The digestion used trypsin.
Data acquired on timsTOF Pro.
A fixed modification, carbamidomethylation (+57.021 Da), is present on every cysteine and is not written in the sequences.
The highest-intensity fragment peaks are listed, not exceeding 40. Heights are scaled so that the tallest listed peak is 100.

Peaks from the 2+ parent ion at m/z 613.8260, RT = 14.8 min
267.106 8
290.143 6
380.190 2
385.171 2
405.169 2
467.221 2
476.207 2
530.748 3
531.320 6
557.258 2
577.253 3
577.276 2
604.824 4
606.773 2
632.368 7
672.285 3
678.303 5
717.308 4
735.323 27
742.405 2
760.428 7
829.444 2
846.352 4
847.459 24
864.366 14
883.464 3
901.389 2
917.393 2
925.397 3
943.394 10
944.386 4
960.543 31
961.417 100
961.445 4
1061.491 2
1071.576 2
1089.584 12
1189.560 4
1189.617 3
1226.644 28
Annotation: {"y5": 531.320, "y6": 632.368, "y7": 760.428, "y8": 847.459, "y9": 960.543, "y10": 1089.584, "b2": 267.106, "b3": 380.190, "b4": 467.221, "y7-H2O": 742.405, "y8-H2O": 829.444, "y10-H2O": 1071.576, "b5-H2O": 577.276, "parent-H2O++": 604.824, "parent": 1226.644}
Candidate sequences:
1. HEISQTVVSAR [0.99]
Monoisotopic mass: 1225.6415 Da; Precursor mass error: -3.3 ppm; Intensity explained: 39%; Bond coverage: 6 of 10; From protein: Complement C4B (Chido/Rodgers blood group) (c4b, A0A8D0CMF4); Neutral mass: 1225.637 Da